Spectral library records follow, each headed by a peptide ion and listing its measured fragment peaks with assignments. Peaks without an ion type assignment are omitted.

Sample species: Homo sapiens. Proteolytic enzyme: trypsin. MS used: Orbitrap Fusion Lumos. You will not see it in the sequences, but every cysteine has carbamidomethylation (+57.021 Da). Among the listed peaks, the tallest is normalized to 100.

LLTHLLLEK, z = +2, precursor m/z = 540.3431
110.071 40 immonium H
129.102 57 y1-H2O
130.086 18 y1-NH3
147.112 39 y1
199.180 99 a2
227.175 38 b2
258.145 17 y2-H2O
276.154 14 y2
352.196 15 int. LTH
376.735 26 y6++
389.238 19 y3
427.260 87 y7++
465.284 19 b4
483.801 29 y8++
502.320 12 y4
531.337 18 precursor-H2O++
578.364 35 b5
615.406 38 y5
691.449 26 b6
752.469 34 y6
853.512 100 y7
Estimated probability: 99%

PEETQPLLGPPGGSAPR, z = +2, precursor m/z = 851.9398
175.119 14 y1
227.102 21 b2
356.145 39 b3
439.182 19 b4-H2O
457.191 12 b4
585.256 23 b5
738.392 23 y8
795.410 59 y9
908.498 20 y10
1118.630 100 y12
Estimated probability: 99%

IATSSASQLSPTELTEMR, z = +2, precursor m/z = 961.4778
157.134 3 a2
175.118 11 y1
185.128 11 b2
306.159 13 y2
435.200 6 y3
442.229 8 b5-H2O
513.263 5 b6-H2O
536.246 6 y4
649.334 8 y5
728.360 4 b8-H2O
746.366 5 b8
976.476 77 y8
1063.508 100 y9
1176.590 57 y10
1304.646 19 y11
1391.680 54 y12
1462.715 21 y13
1549.753 13 y14
1636.795 7 y15
Estimated probability: 99%